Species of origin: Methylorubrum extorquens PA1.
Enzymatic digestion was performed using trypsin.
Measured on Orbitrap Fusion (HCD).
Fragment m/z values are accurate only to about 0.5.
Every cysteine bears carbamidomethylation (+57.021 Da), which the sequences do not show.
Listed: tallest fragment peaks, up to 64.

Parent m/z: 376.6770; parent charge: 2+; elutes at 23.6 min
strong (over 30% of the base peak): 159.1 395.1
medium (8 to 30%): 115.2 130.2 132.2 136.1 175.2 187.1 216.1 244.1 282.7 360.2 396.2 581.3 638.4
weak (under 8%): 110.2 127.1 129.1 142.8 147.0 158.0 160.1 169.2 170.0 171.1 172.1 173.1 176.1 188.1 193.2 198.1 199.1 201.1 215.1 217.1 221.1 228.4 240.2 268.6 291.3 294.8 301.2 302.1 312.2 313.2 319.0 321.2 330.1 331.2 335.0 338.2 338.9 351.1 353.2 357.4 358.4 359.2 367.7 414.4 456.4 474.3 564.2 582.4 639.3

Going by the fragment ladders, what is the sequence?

The precursor's neutral mass is 751.339 Da, given m/z 376.6770 and charge 2+.

For the y series, read from the C-terminus and start from water plus a proton (19.018):
y1 175.2: +156.2 = R
y2 338.2: +163.0 = Y
y3 395.1: +56.9 = G
y4 581.3: +186.2 = W
y5 638.4: +57.1 = G
End of the y ladder to MH+: 113.9 = a mass that would fit N, or G + G

b series (read from the N-terminus; start 1.007, a proton):
b? 115.2: +114.2 = a mass that would fit N, or G + G
b? 172.1: +56.9 = G

These singly charged ions give only part of the sequence: {114.2}GWGYR.

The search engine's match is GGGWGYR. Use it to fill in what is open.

114.2 Da is GG, whose residues add up to 114.043.
Total: 751.340 Da calculated, 751.339 Da from the precursor.

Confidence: 0.99
Peak labels: 115.2 = b2 | 136.1 = Y immonium | 159.1 = W immonium | 172.1 = b3 | 175.2 = y1 | 338.2 = y2 | 395.1 = y3 | 396.2 = y3 M+1 | 581.3 = y4 | 582.4 = y4 M+1 | 638.4 = y5 | 639.3 = y5 M+1